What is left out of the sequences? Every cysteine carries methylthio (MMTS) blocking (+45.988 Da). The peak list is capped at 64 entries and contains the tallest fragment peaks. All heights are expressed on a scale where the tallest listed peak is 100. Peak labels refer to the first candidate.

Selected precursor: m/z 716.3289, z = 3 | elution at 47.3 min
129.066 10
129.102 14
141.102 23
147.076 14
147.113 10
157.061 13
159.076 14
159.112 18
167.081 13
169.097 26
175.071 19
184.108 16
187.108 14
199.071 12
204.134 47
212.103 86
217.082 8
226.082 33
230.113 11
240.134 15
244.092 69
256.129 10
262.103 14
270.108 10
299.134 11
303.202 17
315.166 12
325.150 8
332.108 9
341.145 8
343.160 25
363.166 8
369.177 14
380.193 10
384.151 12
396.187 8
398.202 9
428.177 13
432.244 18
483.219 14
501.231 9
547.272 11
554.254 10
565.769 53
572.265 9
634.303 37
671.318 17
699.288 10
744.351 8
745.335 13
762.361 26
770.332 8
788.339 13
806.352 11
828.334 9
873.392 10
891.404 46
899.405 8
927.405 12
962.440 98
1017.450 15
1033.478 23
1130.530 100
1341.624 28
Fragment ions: 1130.530 y11, 962.440 y9, 212.103 int. PN, 244.092 b3-H2O, 565.769 y11++, 204.134 y2, 891.404 y8, 634.303 y6, 1341.624 y13, 762.361 y7, 169.097 int. PA, 343.160 b4-H2O, 1033.478 y10, 141.102 int. PA-CO, 175.071 b2, 432.244 y4, 303.202 y3, 671.318 y13++, 184.108 int. PN-CO, 240.134 int. PAA, 1017.450 b11, 159.076 int. SA, 187.108 y2-NH3, 369.177 int. PAAE, 147.076 a2, 262.103 b3, 129.102 y1-H2O, 745.335 y7-NH3, 157.061 b2-H2O, 428.177 int. SEPN, 788.339 b9-H2O, 199.071 int. SE-H2O, 547.272 y5, 806.352 b9, 230.113 int. SAA, 380.193 int. PNPA, 147.113 y1, 873.392 y8-H2O, 332.108 int. SDE, 572.265 b7-H2O, 501.231 b6-H2O, 341.145 int. EPN, 217.082 int. SE, 744.351 y7-H2O
Shortlist:
1. SSSVSAASEPNPAAEQSDEVGK	99%
Modifications: none | Formula: C86H139N25O39 | Calculated mass: 2145.9662 Da | Precursor mass error: -0.6 ppm | Bond coverage: 14 of 21 | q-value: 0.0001 | From protein: C3H1-type domain-containing protein (AXG93_1278s1110, A0A176WS34) | Position in protein: 52-73 | Taxon: Marchantia polymorpha

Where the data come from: Organism(s): Marchantia polymorpha. The proteins had been digested by trypsin. Measured on Orbitrap Exploris 480 (HCD).